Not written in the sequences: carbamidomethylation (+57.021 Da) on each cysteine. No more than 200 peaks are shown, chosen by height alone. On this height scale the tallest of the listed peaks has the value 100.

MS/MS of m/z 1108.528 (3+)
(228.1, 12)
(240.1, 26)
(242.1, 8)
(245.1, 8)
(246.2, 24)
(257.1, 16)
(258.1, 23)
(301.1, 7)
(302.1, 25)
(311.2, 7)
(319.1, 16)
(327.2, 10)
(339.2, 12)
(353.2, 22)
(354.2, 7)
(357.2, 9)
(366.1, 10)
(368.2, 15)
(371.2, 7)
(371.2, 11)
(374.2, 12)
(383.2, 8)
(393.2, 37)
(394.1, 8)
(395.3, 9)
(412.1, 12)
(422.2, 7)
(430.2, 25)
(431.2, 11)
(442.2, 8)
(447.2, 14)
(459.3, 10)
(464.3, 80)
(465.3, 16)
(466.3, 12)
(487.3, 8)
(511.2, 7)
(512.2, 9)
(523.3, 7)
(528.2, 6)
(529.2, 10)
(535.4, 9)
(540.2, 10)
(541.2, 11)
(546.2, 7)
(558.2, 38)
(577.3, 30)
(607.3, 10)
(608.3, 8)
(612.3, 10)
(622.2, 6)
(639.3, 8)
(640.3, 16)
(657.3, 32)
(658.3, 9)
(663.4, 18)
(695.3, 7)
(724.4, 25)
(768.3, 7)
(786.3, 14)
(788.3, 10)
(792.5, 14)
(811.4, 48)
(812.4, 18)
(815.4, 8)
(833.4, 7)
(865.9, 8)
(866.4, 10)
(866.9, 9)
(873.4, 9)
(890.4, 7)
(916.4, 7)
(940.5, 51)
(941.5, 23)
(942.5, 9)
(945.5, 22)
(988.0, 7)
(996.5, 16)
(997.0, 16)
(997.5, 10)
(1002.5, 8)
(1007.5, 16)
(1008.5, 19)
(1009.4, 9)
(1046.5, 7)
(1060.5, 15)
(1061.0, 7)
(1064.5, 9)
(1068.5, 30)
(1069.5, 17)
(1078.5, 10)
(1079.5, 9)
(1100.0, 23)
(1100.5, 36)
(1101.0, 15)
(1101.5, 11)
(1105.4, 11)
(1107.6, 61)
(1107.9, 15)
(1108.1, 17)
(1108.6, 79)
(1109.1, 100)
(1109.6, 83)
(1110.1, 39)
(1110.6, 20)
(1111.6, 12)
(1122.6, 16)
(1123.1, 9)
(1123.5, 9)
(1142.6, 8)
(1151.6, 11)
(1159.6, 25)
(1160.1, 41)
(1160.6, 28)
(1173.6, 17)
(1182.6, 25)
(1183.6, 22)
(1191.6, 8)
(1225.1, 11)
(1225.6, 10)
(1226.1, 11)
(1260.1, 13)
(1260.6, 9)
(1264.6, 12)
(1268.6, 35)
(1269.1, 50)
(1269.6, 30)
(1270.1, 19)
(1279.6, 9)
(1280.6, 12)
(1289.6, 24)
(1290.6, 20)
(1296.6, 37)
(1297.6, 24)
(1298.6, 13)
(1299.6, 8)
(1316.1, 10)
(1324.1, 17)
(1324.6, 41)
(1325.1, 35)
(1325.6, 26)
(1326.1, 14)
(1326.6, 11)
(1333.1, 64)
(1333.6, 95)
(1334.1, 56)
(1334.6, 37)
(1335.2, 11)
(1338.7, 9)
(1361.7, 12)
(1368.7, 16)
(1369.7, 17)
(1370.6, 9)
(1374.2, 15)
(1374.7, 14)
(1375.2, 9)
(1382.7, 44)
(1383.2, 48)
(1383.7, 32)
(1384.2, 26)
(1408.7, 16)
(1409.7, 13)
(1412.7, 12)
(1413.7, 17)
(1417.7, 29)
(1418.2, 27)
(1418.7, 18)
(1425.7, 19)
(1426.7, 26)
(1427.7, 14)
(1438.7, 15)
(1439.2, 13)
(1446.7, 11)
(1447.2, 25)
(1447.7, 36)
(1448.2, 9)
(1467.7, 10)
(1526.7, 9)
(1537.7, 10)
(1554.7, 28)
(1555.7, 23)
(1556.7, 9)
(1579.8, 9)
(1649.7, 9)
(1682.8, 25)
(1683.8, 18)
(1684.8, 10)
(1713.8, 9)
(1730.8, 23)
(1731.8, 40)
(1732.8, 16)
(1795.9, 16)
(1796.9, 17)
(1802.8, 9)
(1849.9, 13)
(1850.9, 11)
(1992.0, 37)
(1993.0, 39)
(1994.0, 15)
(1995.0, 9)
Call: none found

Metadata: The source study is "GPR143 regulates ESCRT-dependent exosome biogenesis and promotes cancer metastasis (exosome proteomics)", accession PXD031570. The sample originates from Homo sapiens. Conditions of this sample: strain: MCF7; material: exosomes. Instrument: Q Exactive. MS2 resolution: low (0.5 m/z tolerance).